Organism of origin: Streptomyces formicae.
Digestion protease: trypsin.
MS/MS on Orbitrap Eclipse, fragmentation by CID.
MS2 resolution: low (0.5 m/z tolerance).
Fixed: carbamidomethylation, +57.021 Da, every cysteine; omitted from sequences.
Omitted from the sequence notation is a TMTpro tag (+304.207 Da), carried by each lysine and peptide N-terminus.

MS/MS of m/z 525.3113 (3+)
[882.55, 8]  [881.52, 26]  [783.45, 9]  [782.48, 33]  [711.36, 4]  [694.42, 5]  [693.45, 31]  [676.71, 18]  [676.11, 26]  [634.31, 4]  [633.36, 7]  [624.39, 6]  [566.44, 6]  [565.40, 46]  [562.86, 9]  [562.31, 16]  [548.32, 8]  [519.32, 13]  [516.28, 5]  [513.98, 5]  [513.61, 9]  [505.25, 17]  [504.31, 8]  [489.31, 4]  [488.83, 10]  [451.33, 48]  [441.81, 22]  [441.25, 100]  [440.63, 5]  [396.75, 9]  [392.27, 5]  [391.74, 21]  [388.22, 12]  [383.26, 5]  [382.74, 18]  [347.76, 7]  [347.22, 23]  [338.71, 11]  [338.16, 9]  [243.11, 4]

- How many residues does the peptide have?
  The peptide is 9 residues long.

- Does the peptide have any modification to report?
  No, nothing to report.

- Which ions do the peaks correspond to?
  y1 +K = 451.33, y2 +N = 565.40, y3 +Q = 693.45, y4++ +V = 396.75, b3 +GYV = 624.39, b4 +S = 711.36, b5 +A = 782.48, b5++ = 391.74, b6 +V = 881.52, b6++ = 441.25, b7++ +Q = 505.25, b8++ +N = 562.31, y2-NH3 = 548.32, y7-H2O++ = 516.28, b5-H2O++ = 382.74, y3++ or b4-H2O++ = 347.22, p-H2O+++ = 519.32, y2 iso1 = 566.44, y3 iso1 = 694.42, b5 iso1 = 783.45, b6 iso1 = 882.55

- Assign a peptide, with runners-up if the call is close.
  1) GYVSAVQNK: 0.99

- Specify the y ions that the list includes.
  y1, y2, y3 and y4.

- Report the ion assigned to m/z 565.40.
  m/z 565.40: y2, the last 2 residues (NK), charge 1+.